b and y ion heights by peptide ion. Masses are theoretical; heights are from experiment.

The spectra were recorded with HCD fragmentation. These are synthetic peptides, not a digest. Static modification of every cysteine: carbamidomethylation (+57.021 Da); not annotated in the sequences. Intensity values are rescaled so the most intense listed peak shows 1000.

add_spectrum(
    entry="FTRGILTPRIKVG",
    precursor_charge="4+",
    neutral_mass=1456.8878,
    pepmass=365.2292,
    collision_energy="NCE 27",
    mass=np.array([175.1077, 335.2239, 385.7478, 403.9312, 437.6137, 442.2898, 575.3300, 642.4009, 669.4406]),
    rel=np.array([30, 50, 40, 80, 1000, 50, 20, 10, 60]),
    ann=["y2", "y6 2+", "y7 2+", "y11 3+", "y12 3+", "y8 2+", "b5", "b11 2+", "y6"]
)

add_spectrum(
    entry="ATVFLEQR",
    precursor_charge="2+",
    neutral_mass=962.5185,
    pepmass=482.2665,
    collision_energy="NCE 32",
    mass=np.array([173.0921, 175.1190, 272.1605, 273.1557, 303.1775, 346.6899, 419.2289, 432.2201, 545.3042, 692.3726, 791.4410, 892.4887]),
    rel=np.array([230, 100, 40, 10, 310, 30, 10, 250, 570, 1000, 350, 20]),
    ann=["b2", "y1", "b3", "y4 2+", "y2", "y5 2+", "b4", "y3", "y4", "y5", "y6", "y7"]
)

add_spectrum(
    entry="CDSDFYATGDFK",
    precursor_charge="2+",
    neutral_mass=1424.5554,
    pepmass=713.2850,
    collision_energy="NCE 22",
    mass=np.array([147.1128, 276.0649, 294.1812, 363.0969, 409.2082, 466.2296, 478.1238, 567.2773, 625.1923, 638.3144, 788.2556, 801.3777, 859.2927, 948.4462, 960.3404, 1063.4731, 1132.3888, 1150.5051, 1265.5321, 1279.4572]),
    rel=np.array([100, 810, 350, 320, 80, 370, 420, 510, 390, 900, 260, 1000, 220, 590, 160, 400, 140, 1000, 110, 30]),
    ann=["y1", "b2", "y2", "b3", "y3", "y4", "b4", "y5", "b5", "y6", "b6", "y7", "b7", "y8", "b8", "y9", "b10", "y10", "y11", "b11"]
)